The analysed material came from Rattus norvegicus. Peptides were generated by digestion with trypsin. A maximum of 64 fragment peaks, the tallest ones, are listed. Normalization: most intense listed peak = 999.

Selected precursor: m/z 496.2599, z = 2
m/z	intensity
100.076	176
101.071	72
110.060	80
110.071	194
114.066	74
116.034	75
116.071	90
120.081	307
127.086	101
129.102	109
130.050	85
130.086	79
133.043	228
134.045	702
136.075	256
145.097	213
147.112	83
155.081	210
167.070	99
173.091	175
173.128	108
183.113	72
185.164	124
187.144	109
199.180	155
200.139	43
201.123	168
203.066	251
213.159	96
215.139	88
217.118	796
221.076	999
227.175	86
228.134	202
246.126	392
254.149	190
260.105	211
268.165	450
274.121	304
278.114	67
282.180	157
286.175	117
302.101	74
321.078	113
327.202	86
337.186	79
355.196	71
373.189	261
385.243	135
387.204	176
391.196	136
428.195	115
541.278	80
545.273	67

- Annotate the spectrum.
  134.045 = y1+ +D | 221.076 = y2+ +S | 173.091 = b2+ +AT | 286.175 = b3+ +L | 385.243 = b4+ +V | 545.273 = b5+ +C(cam) | 116.034 = y1-H2O+ | 203.066 = y2-H2O+ | 155.081 = b2-H2O+ | 268.165 = b3-H2O+ | 145.097 = a2+ | 373.189 = internal LVC(cam) | 387.204 = internal C(cam)LI | 133.043 = immonium C(cam)

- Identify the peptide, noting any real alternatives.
  ATLVC(cam)LISD (0.99)

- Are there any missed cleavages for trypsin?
  Zero missed sites.

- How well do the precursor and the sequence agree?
  By calculation the m/z is 496.2601, which means an error of -0.3 ppm.